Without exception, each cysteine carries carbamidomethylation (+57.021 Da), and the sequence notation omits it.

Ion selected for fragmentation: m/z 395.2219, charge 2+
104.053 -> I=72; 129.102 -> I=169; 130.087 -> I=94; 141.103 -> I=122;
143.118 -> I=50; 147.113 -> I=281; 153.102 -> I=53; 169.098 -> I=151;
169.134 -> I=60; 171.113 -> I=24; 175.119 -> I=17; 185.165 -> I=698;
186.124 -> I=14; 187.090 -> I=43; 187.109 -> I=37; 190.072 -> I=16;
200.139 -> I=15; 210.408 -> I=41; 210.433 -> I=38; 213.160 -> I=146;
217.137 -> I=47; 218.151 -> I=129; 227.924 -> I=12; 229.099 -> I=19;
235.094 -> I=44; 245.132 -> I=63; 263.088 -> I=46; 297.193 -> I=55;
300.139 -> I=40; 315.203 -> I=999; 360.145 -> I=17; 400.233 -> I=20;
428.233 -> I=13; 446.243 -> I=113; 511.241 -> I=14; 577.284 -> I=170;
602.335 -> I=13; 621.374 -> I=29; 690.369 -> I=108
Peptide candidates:
  VLMMPAK | 0.99
Modifications: none
Theoretical neutral mass: 788.4289 Da
Bonds covered: 6 of 6
Protein's organism: Cupriavidus necator
Neutral mass: 788.429 Da
Stretches of unproven order: none
Ion assignments:
immonium M: 104.053
y1-H2O: 129.102
y1-NH3: 130.087
PA-CO internal: 141.103
y1: 147.113
PA internal: 169.098
a2: 185.165
y2-H2O: 200.139
b2: 213.160
LM-CO internal: 217.137
y2: 218.151
MP internal: 229.099
MM-CO internal: 235.094
LM internal: 245.132
MM internal: 263.088
y3-H2O: 297.193
MPA internal: 300.139
y3: 315.203
y4-H2O: 428.233
y4: 446.243
y5: 577.284
y6: 690.369

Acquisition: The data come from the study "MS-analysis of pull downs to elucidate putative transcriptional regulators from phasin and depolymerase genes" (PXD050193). Taxon: Cupriavidus necator H16. Sample conditions: strain: Re2058/pCB113 (derived from H16); material: promoter pull-down eluate from crude protein extract; medium: mineral salts medium with canola oil and urea; treatment: promoter DNA pull-down. Protein cleavage by trypsin. Note that the instrument was Q Exactive HF. Charge deconvolution was applied to those fragments whose charge was readable.